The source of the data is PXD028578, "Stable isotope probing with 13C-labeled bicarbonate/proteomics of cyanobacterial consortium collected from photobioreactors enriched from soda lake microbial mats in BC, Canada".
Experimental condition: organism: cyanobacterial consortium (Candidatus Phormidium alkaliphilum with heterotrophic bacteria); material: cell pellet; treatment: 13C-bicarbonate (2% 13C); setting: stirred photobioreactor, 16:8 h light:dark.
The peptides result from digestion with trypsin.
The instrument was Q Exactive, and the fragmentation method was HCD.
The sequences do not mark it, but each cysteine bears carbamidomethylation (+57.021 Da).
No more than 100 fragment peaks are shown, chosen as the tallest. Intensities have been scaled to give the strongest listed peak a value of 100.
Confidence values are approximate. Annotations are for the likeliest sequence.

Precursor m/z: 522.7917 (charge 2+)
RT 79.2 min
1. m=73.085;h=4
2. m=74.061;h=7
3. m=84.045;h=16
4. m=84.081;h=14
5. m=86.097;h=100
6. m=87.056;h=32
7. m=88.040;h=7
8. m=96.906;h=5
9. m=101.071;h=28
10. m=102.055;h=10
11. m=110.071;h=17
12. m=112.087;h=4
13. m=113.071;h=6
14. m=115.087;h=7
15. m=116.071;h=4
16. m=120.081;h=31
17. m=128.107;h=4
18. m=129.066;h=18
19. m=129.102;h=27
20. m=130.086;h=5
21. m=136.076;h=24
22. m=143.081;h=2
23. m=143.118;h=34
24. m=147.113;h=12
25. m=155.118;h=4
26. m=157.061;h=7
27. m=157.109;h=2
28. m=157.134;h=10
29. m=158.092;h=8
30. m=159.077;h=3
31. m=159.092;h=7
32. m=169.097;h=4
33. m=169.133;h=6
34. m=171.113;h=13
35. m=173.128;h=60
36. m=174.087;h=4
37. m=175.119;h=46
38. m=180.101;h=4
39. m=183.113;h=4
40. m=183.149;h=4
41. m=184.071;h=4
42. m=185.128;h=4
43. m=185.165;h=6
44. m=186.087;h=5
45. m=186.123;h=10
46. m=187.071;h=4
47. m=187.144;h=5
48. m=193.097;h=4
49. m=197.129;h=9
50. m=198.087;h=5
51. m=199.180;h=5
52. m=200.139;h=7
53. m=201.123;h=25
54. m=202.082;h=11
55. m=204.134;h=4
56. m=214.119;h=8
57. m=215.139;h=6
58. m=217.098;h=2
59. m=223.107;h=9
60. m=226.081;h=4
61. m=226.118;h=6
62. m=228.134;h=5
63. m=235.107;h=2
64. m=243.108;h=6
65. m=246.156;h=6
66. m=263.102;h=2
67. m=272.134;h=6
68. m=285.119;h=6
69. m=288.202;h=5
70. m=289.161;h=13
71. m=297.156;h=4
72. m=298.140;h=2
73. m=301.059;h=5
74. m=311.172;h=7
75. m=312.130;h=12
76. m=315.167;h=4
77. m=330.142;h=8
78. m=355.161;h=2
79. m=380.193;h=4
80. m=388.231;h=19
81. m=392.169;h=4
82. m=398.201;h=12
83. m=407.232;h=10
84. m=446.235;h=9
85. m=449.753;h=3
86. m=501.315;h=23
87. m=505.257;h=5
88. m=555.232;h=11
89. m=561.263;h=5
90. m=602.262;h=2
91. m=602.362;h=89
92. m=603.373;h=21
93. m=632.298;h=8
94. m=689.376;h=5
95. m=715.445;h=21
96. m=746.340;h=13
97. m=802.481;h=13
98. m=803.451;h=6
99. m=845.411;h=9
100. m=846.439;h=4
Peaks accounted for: 175.119: y1 | 289.161: y2 | 388.231: y3 | 501.315: y4 | 602.362: y5 | 715.445: y6 | 802.481: y7 | 129.066: b2 | 243.108: b3 | 330.142: b4 | 157.109: y1-H2O | 158.092: y1-NH3 | 272.134: y2-NH3 | 226.081: b3-NH3 | 312.130: b4-H2O | 101.071: a2 | 297.156: int NSL-H2O | 315.167: int NSL | 74.061: Imm-T | 86.097: Imm-L/I | 87.056: Imm-N | 112.087: Imm-R-NH3
Candidate: GANSLTLVNR - firm, 99%
Monoisotopic mass: 1043.5724 Da
Error: -3.4 ppm
Bond coverage: 8 of 9
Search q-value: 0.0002
Stretches of unproven order: G1-A2